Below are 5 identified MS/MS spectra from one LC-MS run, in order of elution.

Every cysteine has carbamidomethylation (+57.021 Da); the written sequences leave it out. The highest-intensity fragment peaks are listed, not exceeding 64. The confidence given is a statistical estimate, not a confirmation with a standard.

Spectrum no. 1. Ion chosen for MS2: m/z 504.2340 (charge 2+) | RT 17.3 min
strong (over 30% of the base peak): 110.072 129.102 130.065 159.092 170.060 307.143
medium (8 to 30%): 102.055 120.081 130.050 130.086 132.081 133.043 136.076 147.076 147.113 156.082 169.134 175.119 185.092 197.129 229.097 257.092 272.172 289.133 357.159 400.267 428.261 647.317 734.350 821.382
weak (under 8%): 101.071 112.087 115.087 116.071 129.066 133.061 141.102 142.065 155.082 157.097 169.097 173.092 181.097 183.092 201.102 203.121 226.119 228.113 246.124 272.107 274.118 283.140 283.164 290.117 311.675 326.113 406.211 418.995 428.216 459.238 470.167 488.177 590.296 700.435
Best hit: WSSGSPVCK
Probability: 0.99
Mass error: -0.8 ppm
Bond coverage: 7 of 8
Protein: Sushi domain-containing protein 3 (SUSD3, Q96L08)
Position in protein: 84-92
Organism: Homo sapiens
Precursor neutral mass: 1006.453 Da
Order not fixed by the main ion series: S5-P6
What each peak is: 129.102 is y1-H2O, 130.086 is y1-NH3, 133.043 is imm C(cam), 147.113 is y1, 159.092 is imm W, 246.124 is a2, 274.118 is b2, 289.133 is y2-H2O, 290.117 is y2-NH3, 307.143 is y2, 357.159 is int PVC, 406.211 is y3, 590.296 is y5, 647.317 is y6, 734.350 is y7, 821.382 is y8

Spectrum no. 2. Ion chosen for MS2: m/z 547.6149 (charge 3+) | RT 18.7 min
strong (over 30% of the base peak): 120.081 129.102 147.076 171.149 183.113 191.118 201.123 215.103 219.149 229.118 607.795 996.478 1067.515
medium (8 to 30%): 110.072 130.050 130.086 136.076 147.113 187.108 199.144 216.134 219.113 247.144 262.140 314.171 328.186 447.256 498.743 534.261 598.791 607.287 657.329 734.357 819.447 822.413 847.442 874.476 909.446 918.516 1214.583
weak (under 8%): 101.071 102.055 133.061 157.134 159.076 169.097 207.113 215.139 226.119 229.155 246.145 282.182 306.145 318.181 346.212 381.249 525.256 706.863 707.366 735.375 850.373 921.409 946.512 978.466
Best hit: LDVVFASSSKCGKDK
Probability: 0.99
Mass error: -0.7 ppm
Bond coverage: 12 of 14
Protein: Cation-independent mannose-6-phosphate receptor (IGF2R, P11717)
Position in protein: 2222-2236
Organism: Homo sapiens
Precursor neutral mass: 1639.823 Da
Order not fixed by the main ion series: L1-D2, G12-K13
What each peak is: 120.081 is imm F, 129.102 is y1-H2O, 130.086 is y1-NH3, 147.113 is y1, 159.076 is int AS, 171.149 is int VV-CO, 187.108 is y3-NH3(2+), 191.118 is int FA-CO, 199.144 is int VV, 201.123 is a2, 215.103 is int DV, 216.134 is int SK, 219.113 is int FA, 219.149 is int VF-CO, 229.118 is b2, 247.144 is int VF, 262.140 is y2, 306.145 is int FAS, 314.171 is int DVV, 318.181 is int VFA, 328.186 is b3, 346.212 is int VVF, 447.256 is y4, 498.743 is y9(2+), 525.256 is y10-H2O(2+), 534.261 is y10(2+), 598.791 is y11-H2O(2+), 607.287 is y5, 607.795 is y11(2+), 657.329 is y12(2+), 706.863 is y13(2+), 707.366 is y13(2+)+i, 735.375 is y6, 822.413 is y7, 909.446 is y8, 978.466 is y9-H2O, 996.478 is y9, 1067.515 is y10, 1214.583 is y11

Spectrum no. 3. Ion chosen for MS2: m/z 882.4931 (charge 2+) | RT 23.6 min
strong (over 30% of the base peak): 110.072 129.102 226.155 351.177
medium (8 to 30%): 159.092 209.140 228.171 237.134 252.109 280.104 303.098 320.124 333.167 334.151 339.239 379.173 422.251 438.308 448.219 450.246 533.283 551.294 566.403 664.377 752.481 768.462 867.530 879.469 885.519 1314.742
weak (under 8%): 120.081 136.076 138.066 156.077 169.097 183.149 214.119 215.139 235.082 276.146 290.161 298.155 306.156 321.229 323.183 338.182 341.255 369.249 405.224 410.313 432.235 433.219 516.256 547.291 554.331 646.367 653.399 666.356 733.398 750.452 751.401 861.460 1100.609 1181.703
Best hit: VNHVTLSQPKIVKWD
Probability: 0.99
Mass error: -0.8 ppm
Bond coverage: 9 of 14
Protein: Beta-2-microglobulin (B2M, P61769)
Position in protein: 102-116
Organism: Homo sapiens
Precursor neutral mass: 1762.972 Da
Order not fixed by the main ion series: V1-N2, S7-Q8, P9-I11, W14-D15
What each peak is: 110.072 is imm H, 159.092 is imm W, 209.140 is int HV-CO, 214.119 is b2, 215.139 is int TL, 226.155 is int PK, 228.171 is int VK, 237.134 is int HV, 252.109 is int NH, 320.124 is y2, 323.183 is a3, 333.167 is b3-H2O, 334.151 is b3-NH3, 338.182 is int HVT, 339.239 is int PKI, 341.255 is int KIV, 351.177 is b3, 422.251 is a4, 432.235 is b4-H2O, 433.219 is b4-NH3, 438.308 is int PKIV, 448.219 is y3, 450.246 is b4, 533.283 is b5-H2O, 547.291 is y4, 551.294 is b5, 566.403 is int PKIVK, 646.367 is b6-H2O, 664.377 is b6, 733.398 is b7-H2O, 752.481 is int PKIVKW, 861.460 is b8-H2O, 879.469 is b8, 885.519 is y7, 1100.609 is y9, 1314.742 is y11

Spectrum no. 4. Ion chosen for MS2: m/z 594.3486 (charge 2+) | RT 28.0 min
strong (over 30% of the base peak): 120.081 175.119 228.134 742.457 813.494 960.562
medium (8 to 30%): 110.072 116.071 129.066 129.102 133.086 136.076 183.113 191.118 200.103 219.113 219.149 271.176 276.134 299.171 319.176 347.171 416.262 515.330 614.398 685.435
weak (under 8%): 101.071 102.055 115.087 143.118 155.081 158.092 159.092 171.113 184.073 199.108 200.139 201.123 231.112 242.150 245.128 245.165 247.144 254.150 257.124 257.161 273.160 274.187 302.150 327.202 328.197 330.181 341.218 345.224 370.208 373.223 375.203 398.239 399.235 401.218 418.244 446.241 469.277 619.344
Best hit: GAVFAGAVVAAVR
Probability: 0.99
Mass error: +0.3 ppm
Bond coverage: 11 of 12
Precursor neutral mass: 1186.683 Da
Order not fixed by the main ion series: G1-A2
What each peak is: 101.071 is a2, 120.081 is imm F, 129.066 is b2, 143.118 is int AV-CO, 158.092 is y1-NH3, 171.113 is int AV, 175.119 is y1, 191.118 is int FA-CO, 200.103 is int AGA, 200.139 is a3, 219.113 is int FA, 219.149 is int VF-CO, 228.134 is b3, 242.150 is int VAA, 247.144 is int VF, 257.161 is y2-NH3, 274.187 is y2, 276.134 is int FAG, 299.171 is int AGAV, 327.202 is int GAVV, 328.197 is y3-NH3, 341.218 is int AVVA, 345.224 is y3, 347.171 is int FAGA, 375.203 is b4, 399.235 is y4-NH3, 416.262 is y4, 418.244 is a5, 446.241 is b5, 515.330 is y5, 614.398 is y6, 685.435 is y7, 742.457 is y8, 813.494 is y9, 960.562 is y10

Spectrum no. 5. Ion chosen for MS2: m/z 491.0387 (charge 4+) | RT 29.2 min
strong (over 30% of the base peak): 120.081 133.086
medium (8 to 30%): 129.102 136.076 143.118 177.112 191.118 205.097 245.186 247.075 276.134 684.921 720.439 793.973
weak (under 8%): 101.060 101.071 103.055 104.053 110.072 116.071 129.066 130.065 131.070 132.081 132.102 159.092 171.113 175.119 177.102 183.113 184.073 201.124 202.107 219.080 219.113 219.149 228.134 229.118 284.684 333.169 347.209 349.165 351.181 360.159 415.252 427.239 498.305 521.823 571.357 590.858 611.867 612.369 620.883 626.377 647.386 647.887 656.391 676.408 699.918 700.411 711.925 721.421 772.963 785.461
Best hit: FGAVFAGAVVAAVRWRRK
Probability: 0.90
Mass error: -0.7 ppm
Bond coverage: 7 of 17
Precursor neutral mass: 1960.126 Da
Order not fixed by the main ion series: F1-G2, G7-V9, A11-K18
What each peak is: 101.071 is int GA-CO, 120.081 is imm F, 129.066 is int GA, 129.102 is y1-H2O, 143.118 is int AV-CO, 159.092 is imm W, 171.113 is int AV, 177.102 is a2, 191.118 is int FA-CO, 205.097 is b2, 219.113 is int FA, 228.134 is int GAV, 276.134 is b3, 521.823 is y8(2+), 571.357 is y9(2+), 676.408 is y12-NH3(2+), 684.921 is y12(2+), 711.925 is y13-NH3(2+), 720.439 is y13(2+), 785.461 is y14-NH3(2+), 793.973 is y14(2+)

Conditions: Sample species: Homo sapiens. Experimental condition: strain: EBV-transformed B-lymphoblastoid cell line; material: cells; medium: RPMI with 10% fetal calf serum; extract: HLA-DQ bound peptides, anti-DQ affinity purification and acid elution; method: nano-LC C18, Q Exactive data-dependent acquisition, positive mode. Fragmentation: HCD.